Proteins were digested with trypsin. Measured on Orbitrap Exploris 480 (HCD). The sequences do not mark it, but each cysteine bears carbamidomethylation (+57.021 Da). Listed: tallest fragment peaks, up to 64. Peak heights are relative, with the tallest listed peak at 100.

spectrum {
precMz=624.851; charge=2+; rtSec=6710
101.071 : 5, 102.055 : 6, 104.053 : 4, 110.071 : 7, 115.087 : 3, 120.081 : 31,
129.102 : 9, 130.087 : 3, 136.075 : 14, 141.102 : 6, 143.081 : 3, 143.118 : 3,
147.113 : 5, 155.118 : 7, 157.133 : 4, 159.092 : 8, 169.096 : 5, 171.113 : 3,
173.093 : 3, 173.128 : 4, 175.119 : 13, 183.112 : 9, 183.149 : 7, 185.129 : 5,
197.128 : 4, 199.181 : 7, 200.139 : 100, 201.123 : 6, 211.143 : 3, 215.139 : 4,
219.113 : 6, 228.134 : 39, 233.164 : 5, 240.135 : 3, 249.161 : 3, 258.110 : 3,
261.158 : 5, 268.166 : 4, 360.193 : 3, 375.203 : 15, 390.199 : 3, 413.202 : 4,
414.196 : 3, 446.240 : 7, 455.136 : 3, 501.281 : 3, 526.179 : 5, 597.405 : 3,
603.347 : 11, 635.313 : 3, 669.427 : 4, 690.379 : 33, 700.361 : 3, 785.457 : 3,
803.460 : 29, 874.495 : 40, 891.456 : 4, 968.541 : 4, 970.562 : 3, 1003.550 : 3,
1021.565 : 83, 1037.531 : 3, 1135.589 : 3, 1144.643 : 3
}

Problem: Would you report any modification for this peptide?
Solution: No, none.

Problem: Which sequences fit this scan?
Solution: {"NIFALSSVLER": "99%"}

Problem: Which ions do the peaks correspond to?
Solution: [(102.055, "imm E"), (120.081, "imm F"), (157.133, "internal-AL-CO"), (173.128, "internal-LS-CO"), (175.119, "y1"), (183.112, "internal-LS-H2O"), (185.129, "internal-AL"), (200.139, "a2"), (201.123, "internal-LS"), (219.113, "internal-FA"), (228.134, "b2"), (233.164, "internal-IF-CO"), (261.158, "internal-IF"), (375.203, "b3"), (446.240, "b4"), (603.347, "y5"), (690.379, "y6"), (785.457, "y7-H2O"), (803.460, "y7"), (874.495, "y8"), (1003.550, "y9-H2O"), (1021.565, "y9")]

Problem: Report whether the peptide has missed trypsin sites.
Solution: Zero missed sites.

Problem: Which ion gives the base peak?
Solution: Peak at m/z 200.139, assigned a2: the first 2 residues (NI), charge 1+, minus CO.

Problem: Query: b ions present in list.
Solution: b2, b3 and b4.

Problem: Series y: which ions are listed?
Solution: y1, y5, y6, y7, y8 and y9.